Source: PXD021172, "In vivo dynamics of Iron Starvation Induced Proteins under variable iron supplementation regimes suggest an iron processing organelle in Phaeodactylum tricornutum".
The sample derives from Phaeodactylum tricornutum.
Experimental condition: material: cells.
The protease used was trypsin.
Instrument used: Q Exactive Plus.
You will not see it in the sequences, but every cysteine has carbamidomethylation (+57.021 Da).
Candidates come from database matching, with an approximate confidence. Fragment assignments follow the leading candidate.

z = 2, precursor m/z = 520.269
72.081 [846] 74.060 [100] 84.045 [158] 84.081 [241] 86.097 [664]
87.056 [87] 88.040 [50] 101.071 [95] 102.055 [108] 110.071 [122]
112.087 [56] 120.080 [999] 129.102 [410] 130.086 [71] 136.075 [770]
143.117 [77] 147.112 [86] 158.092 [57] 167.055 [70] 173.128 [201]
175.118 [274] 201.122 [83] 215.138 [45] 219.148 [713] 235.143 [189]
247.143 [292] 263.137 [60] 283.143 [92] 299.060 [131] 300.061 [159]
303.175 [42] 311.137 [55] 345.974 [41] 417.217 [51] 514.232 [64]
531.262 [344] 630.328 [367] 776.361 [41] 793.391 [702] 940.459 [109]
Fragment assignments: 72.081 imm V, 87.056 imm N, 112.087 imm R-17, 120.080 imm F, 136.075 imm Y, 158.092 y1-17, 175.118 y1, 219.148 a2, 235.143 internal YV-28, 247.143 b2, 263.137 internal YV, 283.143 internal FY-28, 303.175 y3, 311.137 internal FY, 417.217 y4, 514.232 y5-17, 531.262 y5, 630.328 y6, 776.361 b7-18, 793.391 y7, 940.459 y8
Potential peptides:
* VFYVNNGAR (prob. 99%)
Modifications: none; Formula: C47H70N14O13; Calculated monoisotopic mass: 1038.5247 Da; Matched intensity: 68%; Backbone bonds with an ion: 7 of 8; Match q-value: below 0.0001; Source protein: Geranylgeranyl diphosphate reductase, chloroplastic (PTTT1_LOCUS1495, A0A8J9T4A5); Position in protein: 287-295; Species: Phaeodactylum tricornutum; Measured neutral mass: 1038.523 Da